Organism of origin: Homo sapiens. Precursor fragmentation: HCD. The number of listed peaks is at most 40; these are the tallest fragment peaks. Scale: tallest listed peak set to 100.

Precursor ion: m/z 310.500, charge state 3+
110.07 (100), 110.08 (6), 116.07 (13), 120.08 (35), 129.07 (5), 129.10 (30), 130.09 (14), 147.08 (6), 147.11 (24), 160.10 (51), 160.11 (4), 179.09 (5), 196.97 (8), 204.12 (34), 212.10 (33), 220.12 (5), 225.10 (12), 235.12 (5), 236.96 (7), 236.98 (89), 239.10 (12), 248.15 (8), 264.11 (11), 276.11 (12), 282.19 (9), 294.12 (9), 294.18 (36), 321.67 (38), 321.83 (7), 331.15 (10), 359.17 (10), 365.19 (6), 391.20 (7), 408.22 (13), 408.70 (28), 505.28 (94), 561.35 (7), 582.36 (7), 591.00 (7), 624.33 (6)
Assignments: y1 +K = 147.11, y2 +F = 294.18, y3 +N = 408.22, y4 +P = 505.28, y5^2 +H = 321.67, y6^2 +S = 365.19, y7^2 +S = 408.70, y1-H2O = 129.10, y1-NH3 = 130.09, y3-NH3 = 391.20, internal-PN = 212.10, internal-SH = 225.10, internal-HP = 235.12, internal-PNF = 359.17, imm. H = 110.07, imm. F = 120.08
Leading candidate: ISSHPNFK
Probability: 0.99
Not ruled out: none close
Molecular formula: C42H64N12O12; Intensity explained: 59%; Protein match: Conserved oligomeric Golgi complex subunit 3 (COG3, Q96JB2); Organism: Homo sapiens; Observed mass: 928.478 Da; Residues whose order the peaks leave open: none